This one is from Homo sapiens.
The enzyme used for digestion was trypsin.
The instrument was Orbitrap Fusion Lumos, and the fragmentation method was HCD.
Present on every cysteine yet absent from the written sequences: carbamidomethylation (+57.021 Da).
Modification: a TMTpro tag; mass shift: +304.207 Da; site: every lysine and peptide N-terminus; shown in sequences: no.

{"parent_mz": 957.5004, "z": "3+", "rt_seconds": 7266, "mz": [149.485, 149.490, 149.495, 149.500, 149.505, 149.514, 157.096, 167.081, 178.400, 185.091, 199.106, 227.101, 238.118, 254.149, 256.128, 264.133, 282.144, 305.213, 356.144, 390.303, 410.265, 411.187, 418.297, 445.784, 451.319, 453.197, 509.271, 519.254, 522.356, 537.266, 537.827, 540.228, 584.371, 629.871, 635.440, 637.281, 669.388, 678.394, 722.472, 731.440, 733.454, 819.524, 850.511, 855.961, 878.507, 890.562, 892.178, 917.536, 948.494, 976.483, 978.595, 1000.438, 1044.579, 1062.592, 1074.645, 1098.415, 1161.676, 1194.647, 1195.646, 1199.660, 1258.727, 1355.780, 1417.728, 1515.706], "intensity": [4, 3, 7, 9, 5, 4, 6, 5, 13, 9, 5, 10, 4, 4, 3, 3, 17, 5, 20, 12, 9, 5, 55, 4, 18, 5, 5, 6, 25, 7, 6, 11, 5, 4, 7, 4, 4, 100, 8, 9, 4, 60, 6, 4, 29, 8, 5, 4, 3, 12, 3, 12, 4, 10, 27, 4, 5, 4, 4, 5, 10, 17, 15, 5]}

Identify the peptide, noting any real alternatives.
{"IPS(ph)FFPSPEEPPSPSAPSIAK": "confident"}

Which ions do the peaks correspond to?
ion	m/z
internal PS-CO	157.096
internal PS-H2O	167.081
internal PS	185.091
internal PE-CO	199.106
internal PE	227.101
internal PSA-H2O	238.118
internal PSA	256.128
internal PSP-H2O	264.133
internal PSP	282.144
tag ion	305.213
internal PEE	356.144
a1	390.303
y5 2+	410.265
internal PSPE	411.187
b1	418.297
y6 2+	445.784
y1	451.319
internal PEEP	453.197
y2	522.356
internal PPSPSA	537.266
y8 2+	537.827
internal PSPEE	540.228
b3-H3PO4	584.371
y10 2+	629.871
y3	635.440
internal PSPEEP	637.281
y11-H2O 2+	669.388
y11 2+	678.394
y4	722.472
b4-H3PO4	731.440
y5	819.524
y14 2+	855.961
b5-H3PO4	878.507
y6	890.562
a5	948.494
b5	976.483
b7-H3PO4	1062.592
y8	1074.645
y9	1161.676
y10	1258.727
y11	1355.780
b10-H3PO4	1417.728
b10	1515.706

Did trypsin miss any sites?
No missed sites.

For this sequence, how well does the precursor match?
Error -0.2 ppm vs. calculated m/z 957.5006.